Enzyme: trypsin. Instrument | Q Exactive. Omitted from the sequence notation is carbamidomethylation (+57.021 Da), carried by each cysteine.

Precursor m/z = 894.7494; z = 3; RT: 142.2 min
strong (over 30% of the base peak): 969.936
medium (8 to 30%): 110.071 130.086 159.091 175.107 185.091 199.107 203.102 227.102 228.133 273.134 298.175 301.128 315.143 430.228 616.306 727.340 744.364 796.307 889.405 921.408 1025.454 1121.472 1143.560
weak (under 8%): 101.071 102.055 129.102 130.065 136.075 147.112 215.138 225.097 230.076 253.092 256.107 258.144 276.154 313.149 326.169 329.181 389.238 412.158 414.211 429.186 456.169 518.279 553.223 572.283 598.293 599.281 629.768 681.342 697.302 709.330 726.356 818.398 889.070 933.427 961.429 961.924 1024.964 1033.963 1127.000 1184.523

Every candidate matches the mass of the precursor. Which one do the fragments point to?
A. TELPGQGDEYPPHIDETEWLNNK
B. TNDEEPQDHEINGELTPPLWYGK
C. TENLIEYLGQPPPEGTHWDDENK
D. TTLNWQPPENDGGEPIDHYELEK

Choice D, TTLNWQPPENDGGEPIDHYELEK. A count of matched b and y ions gives 1 for A, 1 for B, 1 for C and 17 for D.

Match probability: 0.99
Marked peaks: 101.071 = immonium Q, 102.055 = immonium E, 110.071 = immonium H, 129.102 = y1-H2O, 130.086 = y1-NH3, 136.075 = immonium Y, 147.112 = y1, 159.091 = immonium W, 175.107 = a2, 185.091 = b2-H2O, 199.107 = internal-PE-CO, 203.102 = b2, 215.138 = internal-TL, 225.097 = internal-DH-CO, 227.102 = internal-PE, 228.133 = internal-LN, 230.076 = internal-ND, 253.092 = internal-DH, 258.144 = y2-H2O, 273.134 = internal-NW-CO, 276.154 = y2, 298.175 = b3-H2O, 301.128 = internal-NW, 315.143 = internal-WQ, 326.169 = internal-PID, 329.181 = internal-TLN, 389.238 = y3, 414.211 = internal-LNW, 429.186 = internal-NWQ, 430.228 = b4, 456.169 = internal-PEND, 518.279 = y4, 553.223 = internal-PPEND, 572.283 = y9++, 598.293 = b5-H2O, 599.281 = b5-NH3, 616.306 = b5, 681.342 = y5, 726.356 = b6-H2O, 727.340 = b6-NH3, 744.364 = b6, 818.398 = y6, 889.070 = parent-NH3+++, 921.408 = y16++, 933.427 = y7, 961.429 = y17-NH3++, 961.924 = y17-NH3++ 13C, 969.936 = y17++, 1024.964 = y18-H2O++, 1025.454 = y18-NH3++, 1033.963 = y18++, 1127.000 = y19++, 1143.560 = y9